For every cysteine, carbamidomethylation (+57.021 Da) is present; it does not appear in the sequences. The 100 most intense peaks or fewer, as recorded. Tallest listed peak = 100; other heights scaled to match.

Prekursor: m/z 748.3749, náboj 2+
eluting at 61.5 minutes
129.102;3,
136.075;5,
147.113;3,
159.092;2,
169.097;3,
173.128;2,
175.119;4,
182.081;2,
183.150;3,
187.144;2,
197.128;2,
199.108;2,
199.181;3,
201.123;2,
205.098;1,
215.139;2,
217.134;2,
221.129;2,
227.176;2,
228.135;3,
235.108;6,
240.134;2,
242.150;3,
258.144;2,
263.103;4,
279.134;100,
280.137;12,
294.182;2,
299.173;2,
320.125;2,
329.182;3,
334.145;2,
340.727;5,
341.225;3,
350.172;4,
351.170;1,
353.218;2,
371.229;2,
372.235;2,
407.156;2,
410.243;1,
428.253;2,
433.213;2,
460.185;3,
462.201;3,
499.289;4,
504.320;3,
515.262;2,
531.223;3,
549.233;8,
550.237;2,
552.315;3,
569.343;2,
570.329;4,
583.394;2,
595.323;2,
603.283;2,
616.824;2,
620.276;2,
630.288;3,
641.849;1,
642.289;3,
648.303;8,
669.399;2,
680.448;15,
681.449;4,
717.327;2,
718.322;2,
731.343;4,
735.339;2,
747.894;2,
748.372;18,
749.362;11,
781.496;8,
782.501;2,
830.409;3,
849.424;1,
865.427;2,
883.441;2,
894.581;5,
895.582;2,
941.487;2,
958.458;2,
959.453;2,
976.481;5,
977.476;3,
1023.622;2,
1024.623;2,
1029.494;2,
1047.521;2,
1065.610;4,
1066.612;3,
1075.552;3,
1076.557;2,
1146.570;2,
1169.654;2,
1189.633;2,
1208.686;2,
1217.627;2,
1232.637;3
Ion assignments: 182.081: y1 | 279.134: y2 | 350.172: y3 | 263.103: b2 | 320.125: b3 | 407.156: b4 | 549.233: b6 | 648.303: b7 | 735.339: b8 | 976.481: b10 | 1075.552: b11 | 1146.570: b12 | 1217.627: b13 | 460.185: b5-H2O | 531.223: b6-H2O | 630.288: b7-H2O | 717.327: b8-H2O | 830.409: b9-H2O | 958.458: b10-H2O | 959.453: b10-NH3 | 235.108: a2 | 1189.633: a13 | 169.097: int(AP) | 173.128: int(SL-CO) | 201.123: int(SL) | 205.098: int(FG) | 228.135: int(QV) | 240.134: int(AAP) | 242.150: int(LQ) | 258.144: int(AVS) | 299.173: int(QVA) | 329.182: int(SLQ) | 371.229: int(AVSL) | 428.253: int(VSLQ) | 136.075: immonium Y | 280.137: y2 isotope | 550.237: b6 isotope | 977.476: b10 isotope | 1076.557: b11 isotope
Top candidate: DFGSAAVSLQVAAPY (secure)
Mods: none | Molecular formula: C68H102N16O22 | Monoisotopic mass: 1494.7355 Da | Bonds covered: 11 of 14 | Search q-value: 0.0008 | Organism: Homo sapiens | Specificity: one end was not made by the enzyme | Order taken from the database: D1-F2, L9-Q10

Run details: Species of origin: Homo sapiens. Sample details: strain: HEK-293T; material: cells; genotype: Flag empty vector; treatment: anti-Flag immunoprecipitation; time: 48 h after transfection; extract: Flag M2-agarose pull-down, SDS-PAGE. The peptides result from digestion with trypsin. Spectra were acquired by HCD fragmentation; the instrument was Orbitrap Fusion Lumos.